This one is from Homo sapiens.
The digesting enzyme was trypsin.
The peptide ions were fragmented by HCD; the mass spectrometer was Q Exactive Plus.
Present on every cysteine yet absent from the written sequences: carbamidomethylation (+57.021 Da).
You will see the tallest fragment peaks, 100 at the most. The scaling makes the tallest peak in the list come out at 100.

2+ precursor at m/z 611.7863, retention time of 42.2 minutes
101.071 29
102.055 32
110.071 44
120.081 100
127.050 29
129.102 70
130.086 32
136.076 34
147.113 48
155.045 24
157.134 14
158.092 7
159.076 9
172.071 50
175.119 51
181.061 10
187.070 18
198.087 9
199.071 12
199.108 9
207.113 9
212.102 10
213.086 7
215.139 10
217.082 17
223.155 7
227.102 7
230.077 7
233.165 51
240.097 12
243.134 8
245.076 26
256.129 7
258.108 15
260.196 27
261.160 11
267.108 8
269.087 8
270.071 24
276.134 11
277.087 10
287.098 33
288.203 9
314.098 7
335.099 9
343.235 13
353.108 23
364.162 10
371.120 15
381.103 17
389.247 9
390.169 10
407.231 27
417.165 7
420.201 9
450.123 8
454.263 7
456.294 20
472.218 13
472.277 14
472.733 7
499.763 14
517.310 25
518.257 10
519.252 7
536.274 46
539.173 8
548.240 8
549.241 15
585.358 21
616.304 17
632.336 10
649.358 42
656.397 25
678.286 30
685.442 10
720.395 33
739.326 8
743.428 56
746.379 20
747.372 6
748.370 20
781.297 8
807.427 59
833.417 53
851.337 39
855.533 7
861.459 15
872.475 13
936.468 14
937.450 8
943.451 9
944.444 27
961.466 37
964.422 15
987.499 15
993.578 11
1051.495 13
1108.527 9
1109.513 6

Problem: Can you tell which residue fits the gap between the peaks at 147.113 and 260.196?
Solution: A residue mass of 113.084, that of leucine or isoleucine (L/I), matches the observed gap of 113.083.

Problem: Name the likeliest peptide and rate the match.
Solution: GNDESAIEM(+15.99)IK
Reliability: 99%

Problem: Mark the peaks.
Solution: y1-H2O at 129.102 | y7 at 807.427 | y7-CH4SO at 743.428 | b2 at 172.071 | y1 at 147.113 | y4 at 536.274 | y5 at 649.358 | b3 at 287.098 | y6 at 720.395 | y1-NH3 at 130.086 | imm E at 102.055 | y2 at 260.196 | y3 at 407.231 | y6-CH4SO at 656.397 | b3-NH3 at 270.071 | b2-NH3 at 155.045 | y5-CH4SO at 585.358 | y9-CH4SO at 987.499 | y4-CH4SO at 472.277 | y8 at 936.468 | y9 at 1051.495 | y3-CH4SO at 343.235 | y8-CH4SO at 872.475 | internal-IEM(+15.99) at 390.169 | y5-NH3 at 632.336 | b3-H2O at 269.087 | y4-NH3 at 519.252

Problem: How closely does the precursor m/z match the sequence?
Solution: Error in ppm: +2.7 (calculated m/z 611.7846).

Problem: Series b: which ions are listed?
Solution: b2 and b3.

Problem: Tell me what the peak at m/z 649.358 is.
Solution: At m/z 649.358 the ion is y5, which denotes the last 5 residues (IEMIK), charge 1+.

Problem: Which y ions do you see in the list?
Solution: y1, y2, y3, y4, y5, y6, y7, y8 and y9.